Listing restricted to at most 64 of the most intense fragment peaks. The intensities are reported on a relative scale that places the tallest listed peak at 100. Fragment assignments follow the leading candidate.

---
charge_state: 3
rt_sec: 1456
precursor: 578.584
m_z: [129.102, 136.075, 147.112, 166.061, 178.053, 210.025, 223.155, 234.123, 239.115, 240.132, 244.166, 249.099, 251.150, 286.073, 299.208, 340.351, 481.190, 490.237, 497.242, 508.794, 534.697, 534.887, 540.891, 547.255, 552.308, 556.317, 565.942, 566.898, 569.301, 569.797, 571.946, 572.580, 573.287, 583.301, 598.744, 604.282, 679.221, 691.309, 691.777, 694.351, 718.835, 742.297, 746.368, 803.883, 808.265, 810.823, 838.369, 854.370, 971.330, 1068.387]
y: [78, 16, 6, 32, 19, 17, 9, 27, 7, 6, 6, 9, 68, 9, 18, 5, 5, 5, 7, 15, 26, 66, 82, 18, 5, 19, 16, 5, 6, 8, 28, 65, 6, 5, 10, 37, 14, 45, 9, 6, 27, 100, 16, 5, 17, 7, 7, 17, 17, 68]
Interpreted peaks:
m/z 136.075: Y immonium
m/z 223.155: a2
m/z 239.115: internal-HT
m/z 251.150: b2
m/z 534.697: y8(2+)
m/z 540.891: y13(3+)
m/z 572.580: precursor-H2O(3+)
m/z 598.744: y9(2+)
m/z 679.221: y5
m/z 691.777: y11(2+)
m/z 742.297: y12(2+)
m/z 808.265: y6
m/z 810.823: y13(2+)
m/z 971.330: y7
m/z 1068.387: y8
Suggested sequence: IHTGEKPYEC(cam)SN(-nh3)C(cam)R [moderate]
Precursor neutral mass: 1732.730 Da

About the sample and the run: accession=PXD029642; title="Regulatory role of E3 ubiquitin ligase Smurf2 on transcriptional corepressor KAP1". The analysed material came from Homo sapiens. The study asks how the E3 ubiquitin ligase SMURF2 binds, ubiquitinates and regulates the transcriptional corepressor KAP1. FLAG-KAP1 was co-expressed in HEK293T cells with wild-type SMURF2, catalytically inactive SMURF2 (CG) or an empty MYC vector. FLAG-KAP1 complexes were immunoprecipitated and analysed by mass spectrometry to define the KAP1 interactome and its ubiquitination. Enzymatic digestion was performed using trypsin. Acquisition details: instrument Q Exactive, fragmentation HCD.